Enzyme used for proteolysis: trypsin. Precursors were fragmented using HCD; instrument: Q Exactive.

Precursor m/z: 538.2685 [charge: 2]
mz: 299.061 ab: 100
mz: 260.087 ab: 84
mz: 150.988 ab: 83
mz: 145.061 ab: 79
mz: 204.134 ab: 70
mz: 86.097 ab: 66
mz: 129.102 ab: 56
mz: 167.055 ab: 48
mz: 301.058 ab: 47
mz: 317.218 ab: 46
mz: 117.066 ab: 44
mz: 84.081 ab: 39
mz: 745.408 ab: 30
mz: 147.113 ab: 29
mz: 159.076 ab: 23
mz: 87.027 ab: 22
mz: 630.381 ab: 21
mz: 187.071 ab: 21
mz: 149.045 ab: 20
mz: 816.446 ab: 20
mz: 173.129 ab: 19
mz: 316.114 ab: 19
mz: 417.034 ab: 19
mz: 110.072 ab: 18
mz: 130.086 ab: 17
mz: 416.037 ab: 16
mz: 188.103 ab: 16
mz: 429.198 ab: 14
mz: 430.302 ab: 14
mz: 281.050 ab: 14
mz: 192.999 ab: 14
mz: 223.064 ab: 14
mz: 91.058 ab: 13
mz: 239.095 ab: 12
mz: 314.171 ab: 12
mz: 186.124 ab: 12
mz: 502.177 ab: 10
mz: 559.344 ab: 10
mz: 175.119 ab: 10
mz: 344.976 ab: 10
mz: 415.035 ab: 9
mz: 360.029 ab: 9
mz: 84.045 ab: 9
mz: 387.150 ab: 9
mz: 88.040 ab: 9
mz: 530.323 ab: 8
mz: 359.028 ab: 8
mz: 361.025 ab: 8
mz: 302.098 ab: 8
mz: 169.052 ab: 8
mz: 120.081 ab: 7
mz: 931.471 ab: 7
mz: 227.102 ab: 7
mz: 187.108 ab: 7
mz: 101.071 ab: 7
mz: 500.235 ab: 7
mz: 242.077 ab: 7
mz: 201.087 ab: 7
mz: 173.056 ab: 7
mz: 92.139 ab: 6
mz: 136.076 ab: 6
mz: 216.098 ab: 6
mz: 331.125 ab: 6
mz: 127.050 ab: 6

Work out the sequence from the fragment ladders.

The uncharged mass of the precursor at m/z 538.2685 (2+) is 1074.522 Da.

The y ions, taken from the C-terminus, build up from water plus a proton (19.018):
y1 147.113: +128.095 = K
y2 204.134: +57.021 = G
y3 317.218: +113.084 = L/I
y4 430.302: +113.084 = L/I
y5 559.344: +129.042 = E
y6 630.381: +71.037 = A
y7 745.408: +115.027 = D
y8 816.446: +71.038 = A
y9 931.471: +115.025 = D
Gap between the last y ion and the whole peptide (MH+): 144.06 = a gap that could be G + S

b-ion series, N-terminus onward, starting at 1.007 (a proton):
b2 145.061: +144.054 = a gap that could be G + S
b3 260.087: +115.026 = D
b4 331.125: +71.038 = A

Together the steps give {144.054}DADAELLGK, with each open stretch written as its mass. Read L as L or I.

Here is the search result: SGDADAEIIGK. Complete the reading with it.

SG weighs 144.053, for the gap of 144.054.
The whole peptide comes to 1074.519 Da, against 1074.522 measured.

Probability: 0.99
Labelled peaks: imm(E-H2O) (84.045); imm(K-NH3) (84.081); imm(L/I) (86.097); imm(D) (88.040); a(2) (117.066); b(2)-H2O (127.050); y(1)-H2O (129.102); y(1)-NH3 (130.086); b(2) (145.061); y(1) (147.113); y(2)-H2O (186.124); y(2)-NH3 (187.108); y(2) (204.134); b(3)-H2O (242.077); b(3) (260.087); internal DAD (302.098); internal AEI (314.171); internal DAE (316.114); y(3) (317.218); b(4) (331.125); internal ADAE (387.150); internal DAEI (429.198); y(4) (430.302); y(5) (559.344); y(6) (630.381); y(7) (745.408); y(8) (816.446); y(9) (931.471)